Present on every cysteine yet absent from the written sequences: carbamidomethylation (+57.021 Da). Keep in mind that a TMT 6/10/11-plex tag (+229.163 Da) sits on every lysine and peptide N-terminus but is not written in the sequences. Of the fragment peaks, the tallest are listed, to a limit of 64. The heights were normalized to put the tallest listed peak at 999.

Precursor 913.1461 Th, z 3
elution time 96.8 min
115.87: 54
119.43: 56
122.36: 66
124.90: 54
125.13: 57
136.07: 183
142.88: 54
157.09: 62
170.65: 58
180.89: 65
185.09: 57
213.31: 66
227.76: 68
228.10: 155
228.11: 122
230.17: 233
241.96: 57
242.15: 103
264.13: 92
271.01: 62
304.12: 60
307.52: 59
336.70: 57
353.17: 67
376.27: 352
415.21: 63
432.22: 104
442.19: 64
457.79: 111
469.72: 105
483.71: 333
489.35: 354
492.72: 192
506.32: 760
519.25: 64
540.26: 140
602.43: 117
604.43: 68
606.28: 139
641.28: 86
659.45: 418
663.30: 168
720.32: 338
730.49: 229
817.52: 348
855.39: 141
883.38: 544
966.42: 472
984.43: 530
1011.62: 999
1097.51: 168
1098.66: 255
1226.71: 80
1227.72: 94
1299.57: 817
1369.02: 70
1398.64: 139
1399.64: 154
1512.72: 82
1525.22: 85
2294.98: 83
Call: SDSSGGYTLSDVIQSPPSAGLLK, probability 99%
Modifications: only the fixed ones
Calculated monoisotopic mass: 2736.4587 Da
Error: -15.4 ppm
Intensity explained: 77%
Cleavages seen: 20 of 22
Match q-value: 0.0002
Neutral mass: 2736.416 Da
Order not fixed by the main ion series: S1-D2, S10-D11
Assigned peaks: y1 = 376.27 | y2 = 489.35 | y3 = 602.43 | y4 = 659.45 | y5 = 730.49 | y6 = 817.52 | y7++ = 457.79 | y8 = 1011.62 | y8++ = 506.32 | y9 = 1098.66 | y10 = 1226.71 | b2 = 432.22 | b3 = 519.25 | b4 = 606.28 | b5 = 663.30 | b6 = 720.32 | b7 = 883.38 | b8 = 984.43 | b9 = 1097.51 | b11 = 1299.57 | b12 = 1398.64 | b8-H2O = 966.42 | a7 = 855.39 | int SP-CO = 157.09 | int SP = 185.09 | int IQ = 242.15 | int PPSA = 353.17 | int LSDV = 415.21 | Y immonium = 136.07 | intact tag = 230.17 | y10 iso1 = 1227.72 | b12 iso1 = 1399.64

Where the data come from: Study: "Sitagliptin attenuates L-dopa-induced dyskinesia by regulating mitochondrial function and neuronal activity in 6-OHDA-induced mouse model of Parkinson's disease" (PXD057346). The biological material was derived from Mus musculus. Experimental condition: run type: fraction series; material: striatum; mixed conditions: vehicle + L-dopa and sitagliptin + L-dopa; fraction: fraction 07. Digest: trypsin. Mass spectrometer Orbitrap Exploris 240, fragmentation HCD.